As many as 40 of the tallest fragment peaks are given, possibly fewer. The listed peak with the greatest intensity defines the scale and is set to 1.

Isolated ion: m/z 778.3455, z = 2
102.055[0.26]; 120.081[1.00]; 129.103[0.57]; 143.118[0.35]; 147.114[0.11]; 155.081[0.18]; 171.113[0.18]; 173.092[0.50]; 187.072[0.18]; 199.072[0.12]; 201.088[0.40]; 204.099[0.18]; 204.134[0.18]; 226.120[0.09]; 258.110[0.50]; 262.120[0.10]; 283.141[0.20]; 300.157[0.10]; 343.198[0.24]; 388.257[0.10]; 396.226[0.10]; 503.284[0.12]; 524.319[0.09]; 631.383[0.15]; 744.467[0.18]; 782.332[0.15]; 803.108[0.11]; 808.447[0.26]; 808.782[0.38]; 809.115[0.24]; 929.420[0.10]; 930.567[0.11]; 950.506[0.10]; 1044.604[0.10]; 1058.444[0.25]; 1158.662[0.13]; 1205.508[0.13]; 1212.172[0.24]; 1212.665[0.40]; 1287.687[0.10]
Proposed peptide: DFKDFEFEFFNA 85% or none of these 15%
Calculated mass: 1554.6667 Da; Mass error: +6.3 ppm; Explained intensity: 25%; Cleavages seen: 5 of 11; Protein match: Rhodopsin-like GPCR superfamily:Beta-lactamase-like (MMP0431, Q6M041); Protein positions: 129-140; Taxon: Methanococcus maripaludis; Peptide ends: one end was not made by the enzyme; Order taken from the database: D1-E6, N11-A12
Labelled peaks: {"imm(E)": 102.055, "imm(F)": 120.081, "y2-NH3": 187.072, "y2": 204.099, "b6": 782.332, "b7": 929.420, "b8": 1058.444, "b9": 1205.508}

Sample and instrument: Species in the dataset: Nitratidesulfovibrio vulgaris str. Hildenborough and Methanococcus maripaludis S2. Experimental condition: treatment: monoculture; material: whole cells; medium: CCMA medium, anaerobic, 37 °C; time: stationary phase. enzyme=trypsin. Instrument and fragmentation method: Orbitrap Exploris 480, HCD.